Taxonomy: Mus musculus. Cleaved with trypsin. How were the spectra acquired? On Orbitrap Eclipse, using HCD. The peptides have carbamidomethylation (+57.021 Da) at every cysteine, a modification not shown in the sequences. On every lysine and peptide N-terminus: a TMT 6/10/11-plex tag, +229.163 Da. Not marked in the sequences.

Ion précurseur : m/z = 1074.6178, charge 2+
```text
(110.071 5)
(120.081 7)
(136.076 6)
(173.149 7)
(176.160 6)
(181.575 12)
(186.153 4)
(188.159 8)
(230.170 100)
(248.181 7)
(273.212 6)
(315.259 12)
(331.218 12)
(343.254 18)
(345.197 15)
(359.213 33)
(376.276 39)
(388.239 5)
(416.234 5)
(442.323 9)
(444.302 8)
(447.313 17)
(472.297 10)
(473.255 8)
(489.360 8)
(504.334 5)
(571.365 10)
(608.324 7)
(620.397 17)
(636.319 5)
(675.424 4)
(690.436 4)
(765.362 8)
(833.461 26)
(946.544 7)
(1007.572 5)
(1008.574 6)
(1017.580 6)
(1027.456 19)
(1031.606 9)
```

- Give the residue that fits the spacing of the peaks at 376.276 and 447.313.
  The observed gap, 71.037, agrees with the residue mass of alanine (A), 71.037.

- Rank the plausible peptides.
  IVEFDLAQQTVIDAK (99%)

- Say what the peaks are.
  immonium F at 120.081; intact tag at 230.170; a1 at 315.259; b1 at 343.254; y1 at 376.276; b2 at 442.323; y2 at 447.313; b3 at 571.365; y4 at 675.424; b5 at 833.461; b6 at 946.544; b7 at 1017.580

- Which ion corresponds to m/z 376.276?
  The peak at m/z 376.276 is the ion y1, which here means the last residue (K), charge 1+.

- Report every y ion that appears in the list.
  y1, y2 and y4.

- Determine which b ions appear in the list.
  b1, b2, b3, b5, b6 and b7.

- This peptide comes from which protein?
  Neurexophilin-1 (Nxph1, Q61200), residues 173 to 187.